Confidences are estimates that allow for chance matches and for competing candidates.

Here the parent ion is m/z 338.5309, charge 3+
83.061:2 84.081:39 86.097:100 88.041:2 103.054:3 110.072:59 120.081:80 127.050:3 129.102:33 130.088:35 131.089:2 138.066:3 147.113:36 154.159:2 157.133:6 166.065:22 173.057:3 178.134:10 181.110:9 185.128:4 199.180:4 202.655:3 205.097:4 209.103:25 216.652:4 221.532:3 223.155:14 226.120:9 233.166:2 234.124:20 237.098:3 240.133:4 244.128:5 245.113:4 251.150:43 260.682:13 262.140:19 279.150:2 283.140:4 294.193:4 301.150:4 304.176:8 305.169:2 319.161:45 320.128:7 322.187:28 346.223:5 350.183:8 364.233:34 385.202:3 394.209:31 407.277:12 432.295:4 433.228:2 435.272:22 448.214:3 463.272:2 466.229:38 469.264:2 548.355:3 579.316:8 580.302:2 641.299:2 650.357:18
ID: LLHAIFGDK
Probability: 99%
Mods: none
Formula: C48H76N12O12
Calculated mass: 1012.5706 Da
Precursor error: +0.3 ppm
Bond coverage: 7 of 8
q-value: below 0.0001
Precursor neutral mass: 1012.571 Da
Peaks accounted for: imm K-NH3 (84.081) | imm L/I (86.097) | imm D (88.041) | imm H (110.072) | imm F (120.081) | y1-H2O (129.102) | y1-NH3 (130.088) | y1-NH3 13C (131.089) | y1 (147.113) | internal AI-CO (157.133) | internal GD (173.057) | internal HA-CO (181.110) | internal AI (185.128) | a2 (199.180) | internal FG (205.097) | internal HA (209.103) | internal LH-CO (223.155) | y2-H2O (244.128) | y2-NH3 (245.113) | internal LH (251.150) | y2 (262.140) | y3-H2O (301.150) | y3 (319.161) | internal LHA (322.187) | b3-H2O (346.223) | b3 (364.233) | y7-H2O++ (385.202) | y7++ (394.209) | a4 (407.277) | b4 (435.272) | y4-H2O (448.214) | y4 (466.229) | b5 (548.355) | y5 (579.316) | y6 (650.357)

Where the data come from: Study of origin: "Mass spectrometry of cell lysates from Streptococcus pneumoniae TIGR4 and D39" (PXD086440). Organisms in this study: Streptococcus pneumoniae TIGR4 and Streptococcus pneumoniae D39. Cell lysates of Streptococcus pneumoniae strains TIGR4, a TIGR4 prp deletion mutant and D39 were fractionated by size-exclusion chromatography to identify an unknown protease. Protein bands from SDS-PAGE of the collected fractions were excised and identified by LC-MS/MS. Conditions of this sample: strain: TIGR4; genotype: wild type; material: cell lysate; extract: size-exclusion fractions 4-5, >10 kDa, SDS-PAGE band. Protease for the digest: trypsin. Recorded on Q Exactive HF.